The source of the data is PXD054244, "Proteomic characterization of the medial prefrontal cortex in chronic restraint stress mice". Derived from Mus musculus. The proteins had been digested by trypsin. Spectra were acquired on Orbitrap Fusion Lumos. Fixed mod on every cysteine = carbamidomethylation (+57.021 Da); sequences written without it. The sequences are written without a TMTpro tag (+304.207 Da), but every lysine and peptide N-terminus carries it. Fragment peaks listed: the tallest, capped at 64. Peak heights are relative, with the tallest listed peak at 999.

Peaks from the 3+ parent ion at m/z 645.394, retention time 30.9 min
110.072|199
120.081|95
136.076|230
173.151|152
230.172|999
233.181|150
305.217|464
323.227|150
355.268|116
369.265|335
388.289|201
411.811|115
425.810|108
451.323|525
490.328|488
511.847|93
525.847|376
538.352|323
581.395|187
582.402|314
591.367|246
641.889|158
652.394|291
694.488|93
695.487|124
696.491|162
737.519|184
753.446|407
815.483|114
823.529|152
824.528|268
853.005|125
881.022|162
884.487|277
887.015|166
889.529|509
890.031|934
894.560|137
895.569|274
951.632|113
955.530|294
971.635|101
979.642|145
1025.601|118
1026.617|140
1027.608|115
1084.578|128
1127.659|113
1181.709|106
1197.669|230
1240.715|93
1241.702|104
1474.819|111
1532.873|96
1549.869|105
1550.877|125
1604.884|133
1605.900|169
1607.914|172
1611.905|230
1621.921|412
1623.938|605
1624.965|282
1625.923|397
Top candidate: KLEAMTNSK
Estimated probability: 0.99
Modified residues: only the fixed ones; Molecular formula: C66[13C]21H151N15[15N]6O24S; Theoretical neutral mass: 1933.1488 Da; Explained intensity: 34%; Bond coverage: 8 of 8; Source protein: Vinculin (Vcl, Q64727); Taxon: Mus musculus; Precursor neutral mass: 1933.160 Da; Residues whose order the peaks leave open: none
Peak labels:
y1	451.323
b3++	490.328
tag ion	305.217
y4	753.446
b4++	525.847
b1++	369.265
y2	538.352
y6	955.530
y3	652.394
y5	884.487
b5++	591.367
y8	1197.669
b1	737.519
b6++	641.889
b3	979.642
y7	1084.578
b2++	425.810
b5	1181.709